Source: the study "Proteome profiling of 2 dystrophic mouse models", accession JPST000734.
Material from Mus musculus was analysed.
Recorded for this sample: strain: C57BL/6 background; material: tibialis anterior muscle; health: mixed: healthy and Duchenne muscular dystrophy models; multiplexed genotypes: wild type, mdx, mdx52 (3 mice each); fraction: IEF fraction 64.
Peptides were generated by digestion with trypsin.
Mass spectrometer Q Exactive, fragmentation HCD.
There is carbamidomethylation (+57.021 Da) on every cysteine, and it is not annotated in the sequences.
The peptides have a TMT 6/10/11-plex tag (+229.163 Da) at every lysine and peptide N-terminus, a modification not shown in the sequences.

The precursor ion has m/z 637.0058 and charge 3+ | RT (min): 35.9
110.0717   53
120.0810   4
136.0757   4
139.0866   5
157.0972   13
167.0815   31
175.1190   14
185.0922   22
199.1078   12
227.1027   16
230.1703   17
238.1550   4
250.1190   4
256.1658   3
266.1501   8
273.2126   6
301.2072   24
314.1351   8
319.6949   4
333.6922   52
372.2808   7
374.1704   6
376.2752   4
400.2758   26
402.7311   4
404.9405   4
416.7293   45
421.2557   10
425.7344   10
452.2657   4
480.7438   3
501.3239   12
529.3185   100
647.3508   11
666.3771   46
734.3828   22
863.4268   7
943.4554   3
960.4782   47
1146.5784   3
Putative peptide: AVEHPSVPESPEFVR (prob. 99%)
Molecular formula: C83[13C]4H134N21[15N]O26; Precursor error: +0.6 ppm; Cleavages seen: 12 of 14; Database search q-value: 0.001; From protein: StAR-related lipid transfer protein 7, mitochondrial (Stard7, Q8R1R3); Protein's organism: Mus musculus; Neutral mass: 1907.996 Da; Order not shown by the fragments: P11-E12, F13-V14
Assigned peaks:
imm(H)	110.0717
imm(F)	120.0810
int(PS-28)	157.0972
int(PS-18)	167.0815
y1	175.1190
int(PS)	185.0922
int(PE-28)	199.1078
int(PE)	227.1027
intact tag	230.1703
a1	273.2126
b1	301.2072
int(PES)	314.1351
b4^2	333.6922
a2	372.2808
int(PEF)	374.1704
b2	400.2758
b6-18^2	416.7293
y3	421.2557
b6^2	425.7344
y8^2	480.7438
a3	501.3239
b3	529.3185
y5	647.3508
b4	666.3771
y6	734.3828
y7	863.4268
y8-17	943.4554
y8	960.4782
y10	1146.5784